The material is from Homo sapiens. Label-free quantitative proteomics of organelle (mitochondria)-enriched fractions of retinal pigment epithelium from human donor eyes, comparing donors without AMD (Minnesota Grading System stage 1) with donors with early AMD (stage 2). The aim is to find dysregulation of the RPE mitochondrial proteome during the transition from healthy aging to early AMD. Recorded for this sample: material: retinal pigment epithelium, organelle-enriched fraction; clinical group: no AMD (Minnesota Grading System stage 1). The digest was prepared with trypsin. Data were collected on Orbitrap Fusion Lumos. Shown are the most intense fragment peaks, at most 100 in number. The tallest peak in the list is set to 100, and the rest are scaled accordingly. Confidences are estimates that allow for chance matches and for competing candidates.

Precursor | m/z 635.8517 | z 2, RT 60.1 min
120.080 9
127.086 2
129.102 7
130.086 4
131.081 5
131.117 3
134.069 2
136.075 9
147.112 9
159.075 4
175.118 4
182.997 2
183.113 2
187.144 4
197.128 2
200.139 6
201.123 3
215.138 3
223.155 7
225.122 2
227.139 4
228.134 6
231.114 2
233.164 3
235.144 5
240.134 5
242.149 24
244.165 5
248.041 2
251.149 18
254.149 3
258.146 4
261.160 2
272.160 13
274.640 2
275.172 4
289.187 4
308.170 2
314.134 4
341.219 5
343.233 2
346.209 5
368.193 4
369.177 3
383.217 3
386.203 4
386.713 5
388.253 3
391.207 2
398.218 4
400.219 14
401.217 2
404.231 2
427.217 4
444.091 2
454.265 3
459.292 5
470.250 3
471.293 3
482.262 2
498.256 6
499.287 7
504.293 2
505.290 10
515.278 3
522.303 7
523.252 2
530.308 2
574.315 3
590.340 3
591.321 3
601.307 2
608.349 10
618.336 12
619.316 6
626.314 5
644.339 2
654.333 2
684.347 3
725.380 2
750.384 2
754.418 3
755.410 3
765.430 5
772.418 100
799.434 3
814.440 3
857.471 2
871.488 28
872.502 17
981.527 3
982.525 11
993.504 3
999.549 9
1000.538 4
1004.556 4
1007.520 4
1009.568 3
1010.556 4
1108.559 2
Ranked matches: {"SAIQVPTDLAQK": 0.99}
Calculated monoisotopic mass: 1269.6929 Da
Precursor mass error: -3.2 ppm
Explained intensity: 54%
What each peak is: {"147.112": "y1 +K", "275.172": "y2 +Q", "346.209": "y3 +A", "459.292": "y4 +L", "574.315": "y5 +D", "772.418": "y7 +PT", "386.713": "y7²⁺", "871.488": "y8 +V", "999.549": "y9 +Q", "159.075": "b2 +SA", "272.160": "b3 +I", "400.219": "b4 +Q", "499.287": "b5 +V", "129.102": "y1-H2O", "130.086": "y1-NH3", "258.146": "y2-NH3", "981.527": "y9-H2O", "982.525": "y9-NH3", "254.149": "b3-H2O", "482.262": "b5-NH3", "131.081": "a2", "244.165": "a3", "471.293": "a5", "197.128": "VP internal", "200.139": "QV-CO internal", "228.134": "QV internal", "242.149": "IQ internal", "314.134": "PTD internal", "341.219": "IQV internal", "427.217": "PTDL internal", "498.256": "PTDLA internal", "626.314": "PTDLAQ internal"}